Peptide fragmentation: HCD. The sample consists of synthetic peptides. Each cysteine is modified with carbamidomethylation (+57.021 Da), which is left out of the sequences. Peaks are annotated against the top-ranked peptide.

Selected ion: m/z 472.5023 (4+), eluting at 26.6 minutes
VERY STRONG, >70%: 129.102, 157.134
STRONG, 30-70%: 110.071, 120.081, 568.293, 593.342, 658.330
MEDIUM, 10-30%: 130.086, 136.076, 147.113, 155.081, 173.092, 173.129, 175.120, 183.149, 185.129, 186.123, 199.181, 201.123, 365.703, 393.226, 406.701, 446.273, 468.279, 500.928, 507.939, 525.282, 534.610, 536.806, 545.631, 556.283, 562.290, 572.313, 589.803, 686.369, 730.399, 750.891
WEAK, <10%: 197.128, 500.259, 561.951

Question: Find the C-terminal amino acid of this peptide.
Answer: It is arginine (R).

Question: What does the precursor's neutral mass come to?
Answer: Applying (m/z − 1.00728) × 4 yields 1885.980 Da.

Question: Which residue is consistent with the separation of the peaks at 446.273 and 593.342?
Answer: The gap amounts to 147.069; the matching residue is phenylalanine (F) at residue mass 147.068.

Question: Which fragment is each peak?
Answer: 110.071: immonium H | 120.081: immonium F | 136.076: immonium Y | 157.134: a2+ | 175.120: y1+ | 185.129: b2+ | 186.123: y3-H2O++ | 365.703: y6++ | 446.273: y4+ | 500.928: y13+++ | 525.282: y9++ | 534.610: y14+++ | 568.293: y15+++ | 589.803: y10++ | 593.342: y5+ | 658.330: y11++ | 730.399: y6+ | 750.891: y13++

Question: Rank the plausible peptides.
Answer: ALTTGKHEGYVHFGTIR
ID confidence: very high

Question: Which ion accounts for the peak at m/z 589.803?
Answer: m/z 589.803 is due to y10++, that is, the last 10 residues (EGYVHFGTIR), charge 2+.